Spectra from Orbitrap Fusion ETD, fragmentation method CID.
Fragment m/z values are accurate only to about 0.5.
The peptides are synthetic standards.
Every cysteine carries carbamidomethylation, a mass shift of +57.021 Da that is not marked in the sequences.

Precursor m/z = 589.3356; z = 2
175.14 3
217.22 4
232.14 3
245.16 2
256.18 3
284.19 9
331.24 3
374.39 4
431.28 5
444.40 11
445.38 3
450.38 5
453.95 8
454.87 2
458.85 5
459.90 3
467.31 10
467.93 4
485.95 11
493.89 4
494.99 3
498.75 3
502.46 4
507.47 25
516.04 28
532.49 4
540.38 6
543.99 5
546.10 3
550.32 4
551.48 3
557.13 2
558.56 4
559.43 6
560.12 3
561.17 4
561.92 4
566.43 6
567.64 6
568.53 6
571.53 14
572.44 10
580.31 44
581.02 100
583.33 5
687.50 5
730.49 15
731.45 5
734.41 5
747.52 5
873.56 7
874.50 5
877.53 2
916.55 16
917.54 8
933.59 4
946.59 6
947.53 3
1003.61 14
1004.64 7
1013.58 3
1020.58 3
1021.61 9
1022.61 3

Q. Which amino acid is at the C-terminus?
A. R = arginine.

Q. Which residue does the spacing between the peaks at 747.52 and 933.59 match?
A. A gap of 186.07 fits tryptophan (W), residue mass 186.08.

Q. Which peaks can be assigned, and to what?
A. 175.14 y1; 232.14 y2; 331.24 y3; 444.40 y4; 747.52 y6; 933.59 y7; 467.31 y7²⁺; 516.04 y8²⁺; 245.16 b2; 431.28 b3; 734.41 b5; 946.59 b7; 1003.61 b8; 583.33 y5-NH3; 730.49 y6-NH3; 916.55 y7-NH3; 1013.58 y8-NH3; 217.22 a2; 580.31 precursor-H2O²⁺; 445.38 y4+i; 731.45 y6-NH3+i; 917.54 y7-NH3+i; 947.53 b7+i; 1004.64 b8+i

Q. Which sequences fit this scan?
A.
#1 FPWFRLVGR (confidence 99%)

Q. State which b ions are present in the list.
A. b2, b3, b5, b7 and b8.

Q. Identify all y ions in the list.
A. y1, y2, y3, y4, y6, y7 and y8.